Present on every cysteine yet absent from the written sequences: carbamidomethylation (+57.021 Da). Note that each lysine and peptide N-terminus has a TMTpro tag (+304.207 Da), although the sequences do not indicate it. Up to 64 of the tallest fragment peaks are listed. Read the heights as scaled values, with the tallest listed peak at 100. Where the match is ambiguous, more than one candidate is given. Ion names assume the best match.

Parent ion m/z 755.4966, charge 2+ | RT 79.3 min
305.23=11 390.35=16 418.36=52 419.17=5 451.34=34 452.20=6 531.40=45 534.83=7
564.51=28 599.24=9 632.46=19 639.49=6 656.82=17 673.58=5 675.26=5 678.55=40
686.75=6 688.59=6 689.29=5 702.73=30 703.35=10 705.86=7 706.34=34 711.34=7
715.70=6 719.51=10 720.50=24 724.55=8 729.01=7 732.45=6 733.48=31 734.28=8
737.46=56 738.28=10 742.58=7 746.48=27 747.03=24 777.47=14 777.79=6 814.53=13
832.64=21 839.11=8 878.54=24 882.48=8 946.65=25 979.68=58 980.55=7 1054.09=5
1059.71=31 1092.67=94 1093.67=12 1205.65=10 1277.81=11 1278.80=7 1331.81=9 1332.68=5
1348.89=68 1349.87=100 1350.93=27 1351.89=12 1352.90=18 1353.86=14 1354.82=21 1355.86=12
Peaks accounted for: 451.34 is y1 +K | 564.51 is y2 +L | 678.55 is y3 +N | 777.47 is y4 +V | 878.54 is y5 +T | 979.68 is y6 +T | 1092.67 is y7 +I | 418.36 is b1 +I | 531.40 is b2 +I | 632.46 is b3 +T | 733.48 is b4 +T | 832.64 is b5 +V | 946.65 is b6 +N | 1059.71 is b7 +L | 814.53 is b5-18 | 390.35 is a1 | 746.48 is precursor-18^2+ | 419.17 is b1 isotope | 452.20 is y1 isotope | 980.55 is y6 isotope | 1093.67 is y7 isotope
Sequence: IITTVNLK
Reliability: 99%
Molecular formula: C57[13C]14H126N12[15N]4O18
Share of listed intensity explained: 47%
Bond coverage: 7 of 7
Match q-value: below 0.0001
From protein: Methionine ABC transporter ATP-binding protein (KY5_0644, A0A291Q248)
Residues: 129-136
Measured neutral mass: 1508.979 Da
Stretches of unproven order: none

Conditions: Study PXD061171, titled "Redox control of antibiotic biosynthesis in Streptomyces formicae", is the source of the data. Taxon: Streptomyces formicae. Conditions of this sample: material: whole-cell biomass; medium: SFM agar; time: 5 days growth. For digestion, trypsin was used. Instrument = Orbitrap Eclipse; fragmentation = CID. Fragment m/z values are accurate only to about 0.5.